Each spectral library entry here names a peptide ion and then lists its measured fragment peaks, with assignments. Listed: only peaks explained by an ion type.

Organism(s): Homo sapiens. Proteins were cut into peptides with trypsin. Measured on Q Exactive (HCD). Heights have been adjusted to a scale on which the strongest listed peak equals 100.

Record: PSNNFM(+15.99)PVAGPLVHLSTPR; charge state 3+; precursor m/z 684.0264
110.072|73 "H immonium"
120.081|50 "F immonium"
175.121|31 "y1"
268.168|22 "internal-PVA"
355.704|54 "y6++"
356.199|54 "y3-NH3"
405.235|19 "y7++"
460.254|47 "y4"
532.254|22 "a5"
538.818|25 "y10++"
560.247|19 "b5"
573.341|75 "y5"
662.693|37 "p-CH4SO+++"
672.400|56 "y13++"
672.900|82 "y13++ 13C"
707.288|29 "b6"
710.397|100 "y6"
809.467|37 "y7"
1019.612|33 "y9"
1076.634|62 "y10"
1147.667|51 "y11"
1343.786|35 "y13"
1344.796|48 "y13 13C"
Estimated confidence: high, 99%

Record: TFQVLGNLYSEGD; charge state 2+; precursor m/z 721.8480
120.082|52 "F immonium"
134.046|73 "y1"
136.077|100 "Y immonium"
171.114|9 "internal-LG"
172.074|10 "internal-GN"
173.056|9 "y2-H2O"
189.088|38 "internal-SE-CO"
191.067|57 "y2"
199.074|8 "internal-SE-H2O"
200.141|13 "internal-QV-CO"
217.083|67 "internal-SE"
221.129|43 "a2"
228.135|26 "internal-QV"
249.126|26 "b2"
274.106|18 "internal-SEG"
276.136|16 "internal-FQ"
285.158|31 "internal-LGN"
302.100|29 "y3-H2O"
320.113|18 "y3"
375.206|9 "internal-FQV"
377.185|70 "b3"
407.145|19 "y4"
437.168|8 "internal-YSEG"
476.252|32 "b4"
570.211|10 "y5"
589.335|12 "b5"
743.374|19 "b7-NH3"
760.410|11 "b7"
855.479|11 "b8-H2O"
856.466|13 "b8-NH3"
873.493|34 "b8"
Estimated confidence: high, 99%